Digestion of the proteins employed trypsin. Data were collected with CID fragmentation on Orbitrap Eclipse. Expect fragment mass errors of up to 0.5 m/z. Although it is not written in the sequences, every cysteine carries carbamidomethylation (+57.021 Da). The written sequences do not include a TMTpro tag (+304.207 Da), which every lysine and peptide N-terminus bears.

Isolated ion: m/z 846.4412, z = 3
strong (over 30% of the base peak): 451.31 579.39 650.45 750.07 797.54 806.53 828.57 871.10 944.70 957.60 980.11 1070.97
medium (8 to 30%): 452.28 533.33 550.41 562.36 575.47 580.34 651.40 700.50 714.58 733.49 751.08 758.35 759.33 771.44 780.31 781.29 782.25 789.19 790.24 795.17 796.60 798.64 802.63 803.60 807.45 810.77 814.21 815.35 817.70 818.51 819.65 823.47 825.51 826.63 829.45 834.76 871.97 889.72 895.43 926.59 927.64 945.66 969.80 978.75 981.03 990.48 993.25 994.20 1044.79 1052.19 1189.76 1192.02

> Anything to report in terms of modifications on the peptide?
No.

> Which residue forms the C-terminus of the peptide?
K, that is, lysine.

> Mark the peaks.
  750.07 b11++
  980.11 b15++
  806.53 b12++
  944.70 b14++
  871.10 b13++
  451.31 y1+
  579.39 y2+
  650.45 y3+
  828.57 b5-H2O+
  797.54 y4+
  714.58 b10++
  926.59 y5+
  580.34 y2+ isotope
  562.36 y2-NH3+
  798.64 y4+ isotope
  575.47 b8-H2O++
  533.33 b2+
  452.28 y1+ isotope
  818.51 a5+
  651.40 y3+ isotope

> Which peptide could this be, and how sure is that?
VEPTDSSFMEAIEFAQK - confident